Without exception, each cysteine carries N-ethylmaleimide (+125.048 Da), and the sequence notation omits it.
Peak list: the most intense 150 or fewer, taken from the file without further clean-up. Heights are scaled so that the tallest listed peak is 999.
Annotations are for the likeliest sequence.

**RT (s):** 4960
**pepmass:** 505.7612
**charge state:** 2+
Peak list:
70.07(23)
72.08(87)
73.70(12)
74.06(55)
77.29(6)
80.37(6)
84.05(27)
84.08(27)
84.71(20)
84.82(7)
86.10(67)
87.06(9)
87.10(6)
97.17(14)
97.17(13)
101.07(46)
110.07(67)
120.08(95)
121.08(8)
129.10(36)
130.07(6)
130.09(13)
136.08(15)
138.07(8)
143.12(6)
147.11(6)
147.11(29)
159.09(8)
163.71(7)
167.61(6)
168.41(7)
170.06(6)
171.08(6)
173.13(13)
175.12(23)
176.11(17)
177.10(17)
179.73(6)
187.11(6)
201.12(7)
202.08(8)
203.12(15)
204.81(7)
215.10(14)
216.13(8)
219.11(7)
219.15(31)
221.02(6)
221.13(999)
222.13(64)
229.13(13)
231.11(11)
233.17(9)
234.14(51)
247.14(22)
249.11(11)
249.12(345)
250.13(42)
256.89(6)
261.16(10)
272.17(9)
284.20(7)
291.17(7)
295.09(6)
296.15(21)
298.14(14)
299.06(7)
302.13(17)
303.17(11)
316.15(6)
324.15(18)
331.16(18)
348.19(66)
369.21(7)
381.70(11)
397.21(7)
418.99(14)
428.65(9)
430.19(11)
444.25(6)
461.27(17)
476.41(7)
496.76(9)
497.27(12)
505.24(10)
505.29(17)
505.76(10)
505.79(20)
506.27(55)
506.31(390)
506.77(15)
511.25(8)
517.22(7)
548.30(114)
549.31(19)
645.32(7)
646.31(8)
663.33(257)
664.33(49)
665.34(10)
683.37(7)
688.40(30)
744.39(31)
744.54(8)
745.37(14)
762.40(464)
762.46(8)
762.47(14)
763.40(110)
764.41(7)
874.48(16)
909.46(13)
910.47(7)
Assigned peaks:
175.12 → y1
663.33 → y4
762.40 → y5
381.70 → y5++
909.46 → y6
249.12 → b2
348.19 → b3
645.32 → y4-H2O
646.31 → y4-NH3
745.37 → y5-NH3
231.11 → b2-H2O
74.06 → a1
221.13 → a2
496.76 → precursor-H2O++
219.15 → FV-CO internal
233.17 → FL-CO internal
247.14 → FV internal
261.16 → FL internal
72.08 → immonium V
86.10 → immonium L/I
120.08 → immonium F
87.10 → immonium L/I M+1
121.08 → immonium F M+1
222.13 → a2 M+1
250.13 → b2 M+1
664.33 → y4 M+1
665.34 → y4 M+2
763.40 → y5 M+1
764.41 → y5 M+2
Suggested sequence: TFVFLCR [75%]

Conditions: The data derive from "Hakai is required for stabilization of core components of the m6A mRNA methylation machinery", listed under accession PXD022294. The sample derives from Drosophila melanogaster. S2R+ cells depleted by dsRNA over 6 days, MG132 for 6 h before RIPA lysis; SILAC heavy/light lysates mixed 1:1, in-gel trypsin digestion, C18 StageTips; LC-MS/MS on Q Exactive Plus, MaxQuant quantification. Experimental condition: strain: S2R+; material: cells; genotype: control knockdown (lacZ dsRNA). The protein sample was treated with trypsin for digestion. Note that the data were acquired on Q Exactive Plus with HCD fragmentation.